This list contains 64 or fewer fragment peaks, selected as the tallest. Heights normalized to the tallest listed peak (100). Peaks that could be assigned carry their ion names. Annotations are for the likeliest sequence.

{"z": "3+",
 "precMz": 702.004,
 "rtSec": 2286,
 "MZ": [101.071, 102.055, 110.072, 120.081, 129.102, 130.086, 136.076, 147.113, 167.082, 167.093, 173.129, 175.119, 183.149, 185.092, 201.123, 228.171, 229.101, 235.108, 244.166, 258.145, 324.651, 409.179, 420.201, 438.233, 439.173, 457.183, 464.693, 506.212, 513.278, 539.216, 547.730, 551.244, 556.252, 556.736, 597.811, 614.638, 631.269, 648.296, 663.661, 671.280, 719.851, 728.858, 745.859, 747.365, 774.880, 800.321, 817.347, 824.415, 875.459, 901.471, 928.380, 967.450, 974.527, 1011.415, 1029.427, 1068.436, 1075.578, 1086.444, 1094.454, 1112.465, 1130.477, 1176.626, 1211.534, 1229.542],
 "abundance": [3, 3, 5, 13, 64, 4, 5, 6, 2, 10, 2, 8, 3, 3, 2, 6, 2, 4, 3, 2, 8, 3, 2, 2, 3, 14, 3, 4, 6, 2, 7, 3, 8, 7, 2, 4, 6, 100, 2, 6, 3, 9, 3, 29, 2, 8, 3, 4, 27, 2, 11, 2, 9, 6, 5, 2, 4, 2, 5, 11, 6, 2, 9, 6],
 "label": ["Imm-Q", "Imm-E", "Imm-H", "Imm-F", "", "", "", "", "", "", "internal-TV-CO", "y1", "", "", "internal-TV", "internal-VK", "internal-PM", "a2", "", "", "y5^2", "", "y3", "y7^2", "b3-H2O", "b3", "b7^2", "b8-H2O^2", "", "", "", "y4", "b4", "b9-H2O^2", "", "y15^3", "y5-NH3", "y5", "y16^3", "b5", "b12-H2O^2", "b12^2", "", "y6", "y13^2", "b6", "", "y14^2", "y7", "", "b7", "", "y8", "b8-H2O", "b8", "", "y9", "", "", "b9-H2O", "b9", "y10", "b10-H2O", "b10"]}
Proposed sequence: DFH[Carbamidomethyl]VDEQTTVKVPMMNR 0.60; else D[Carbamidomethyl]FHVDEQTTVKVPMMNR 0.05
Positional isomers that this scan does not fully resolve.
Observed mass: 2102.990 Da

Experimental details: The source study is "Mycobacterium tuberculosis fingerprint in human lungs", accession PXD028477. Species listed for the study: Homo sapiens and Mycobacterium tuberculosis H37Rv. Conditions of this sample: material: exhaled breath condensate; extract: total protein, trypsin digest. Proteins were proteolysed with trypsin. Spectra were acquired on Q Exactive HF-X.